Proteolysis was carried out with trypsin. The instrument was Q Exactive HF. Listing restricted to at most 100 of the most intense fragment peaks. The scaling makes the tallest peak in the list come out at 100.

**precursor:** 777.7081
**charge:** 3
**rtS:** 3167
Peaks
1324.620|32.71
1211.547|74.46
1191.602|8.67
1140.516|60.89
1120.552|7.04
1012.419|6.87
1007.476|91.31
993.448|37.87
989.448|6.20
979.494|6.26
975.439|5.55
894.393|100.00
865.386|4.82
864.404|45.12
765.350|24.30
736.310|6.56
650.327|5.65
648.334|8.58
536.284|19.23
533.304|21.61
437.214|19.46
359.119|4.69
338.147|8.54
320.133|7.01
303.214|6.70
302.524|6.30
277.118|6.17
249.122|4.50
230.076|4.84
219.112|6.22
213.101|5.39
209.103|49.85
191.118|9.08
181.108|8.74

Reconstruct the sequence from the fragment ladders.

Precursor m/z 777.7081, charge 3+, neutral mass 2330.102 Da.

In the y series, reading runs from the C-terminus and begins at water plus a proton (19.018):
y2 303.214: +284.196 = possibly K + R (order not shown)
y4 533.304: +230.090 = possibly E + T, or M + V (order not shown)
y5 648.334: +115.030 = D
y7 864.404: +216.070 = possibly D + T, or E + S (order not shown)
y8 993.448: +129.044 = E
y9 1140.516: +147.068 = F
y10 1211.547: +71.031 = A
y11 1324.620: +113.073 = L/I
Mass difference, last y ion to MH+: 1006.49 = a gap, left open

b ladder, starting at 1.007 for a proton, read from the N-terminus:
b2 209.103: +208.096 = possibly A + H (order not shown)
b3 338.147: +129.044 = E
b4 437.214: +99.067 = V
b5 536.284: +99.070 = V
b6 650.327: +114.043 = N
b7 765.350: +115.023 = D
b8 894.393: +129.043 = E
b9 1007.476: +113.083 = L/I
b10 1120.552: +113.076 = L/I
b11 1191.602: +71.050 = A

These singly charged ions give only part of the sequence: (208.096 Da)EVVNDELLAFE(216.070 Da)D(230.090 Da)(284.196 Da). Leu and Ile weigh the same, so both are written L.

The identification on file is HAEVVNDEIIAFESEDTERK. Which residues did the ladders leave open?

- HA: calculated 208.096, observed 208.096
- SE: calculated 216.075, observed 216.070
- TE: calculated 230.090, observed 230.090
- RK: calculated 284.196, observed 284.196
Peptide mass: 2330.103 Da (calculated).

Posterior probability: 99%
Marked peaks:
  894.393 b8
  1007.476 b9
  1211.547 y10
  1140.516 y9
  209.103 b2
  864.404 y7
  993.448 y8
  1324.620 y11
  765.350 b7
  533.304 y4
  437.214 b4
  536.284 b5
  181.108 a2
  1191.602 b11
  648.334 y5
  338.147 b3
  1120.552 b10
  320.133 b3-H2O
  303.214 y2
  219.112 b4^2+
  277.118 int(FE)
  650.327 b6
  975.439 y8-H2O
  230.076 int(ND)
  359.119 int(NDE)
  249.122 int(FE-CO)